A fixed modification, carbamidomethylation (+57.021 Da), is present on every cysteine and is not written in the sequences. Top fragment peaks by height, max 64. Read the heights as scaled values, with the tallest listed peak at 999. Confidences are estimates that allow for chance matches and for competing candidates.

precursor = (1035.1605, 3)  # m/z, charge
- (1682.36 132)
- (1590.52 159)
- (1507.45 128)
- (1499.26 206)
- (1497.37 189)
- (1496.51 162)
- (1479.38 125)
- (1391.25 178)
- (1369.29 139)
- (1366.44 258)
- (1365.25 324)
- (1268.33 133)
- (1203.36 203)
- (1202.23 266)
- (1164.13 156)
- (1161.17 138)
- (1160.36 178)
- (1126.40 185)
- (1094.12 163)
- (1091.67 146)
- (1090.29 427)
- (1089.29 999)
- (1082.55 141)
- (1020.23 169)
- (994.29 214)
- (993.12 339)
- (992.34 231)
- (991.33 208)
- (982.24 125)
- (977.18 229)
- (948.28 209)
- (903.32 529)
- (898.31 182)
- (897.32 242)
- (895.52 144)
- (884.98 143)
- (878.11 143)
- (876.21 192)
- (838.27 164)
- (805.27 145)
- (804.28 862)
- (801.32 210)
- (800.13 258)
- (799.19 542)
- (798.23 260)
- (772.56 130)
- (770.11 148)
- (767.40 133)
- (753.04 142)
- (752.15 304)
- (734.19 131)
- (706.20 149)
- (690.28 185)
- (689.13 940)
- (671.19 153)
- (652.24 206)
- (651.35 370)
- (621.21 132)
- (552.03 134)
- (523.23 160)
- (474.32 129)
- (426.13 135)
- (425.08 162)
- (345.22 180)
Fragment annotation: y7 689.13 | y9 903.32 | y10 1089.29 | y11 1202.23 | y12 1365.25 | y13 1496.51 | b6 770.11 | y7-H2O 671.19 | b4-H2O 552.03 | b6-H2O 752.15 | b8-H2O 977.18 | y3 or y7++ 345.22 | y8 or b14++ 804.28 | y7 iso1 690.28 | b6-H2O iso1 753.04 | y10 iso1 1090.29 | y11 iso1 1203.36 | y12 iso1 1366.44 | y13 iso1 1497.37
Assignment: QMYM[Oxidation]SLPQGEKVQAMYIWVDGTGEGLR (0.55) or QM[Oxidation]YMSLPQGEKVQAMYIWVDGTGEGLR (0.35)
Species: Mus musculus
Precursor neutral mass: 3102.460 Da

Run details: Sample origin: Mus musculus. The study asks which retinal proteins change with elevated intraocular pressure in the magnetic microbead mouse model of glaucoma, with sex as a biological variable. Retinas from male and female ocular hypertensive and normotensive mice (n=4 per group) were analysed by label-free shotgun proteomics, with duplicate injections. The digest was prepared with trypsin. Note that the instrument was LTQ Orbitrap Velos. Expect fragment mass errors of up to 0.5 m/z.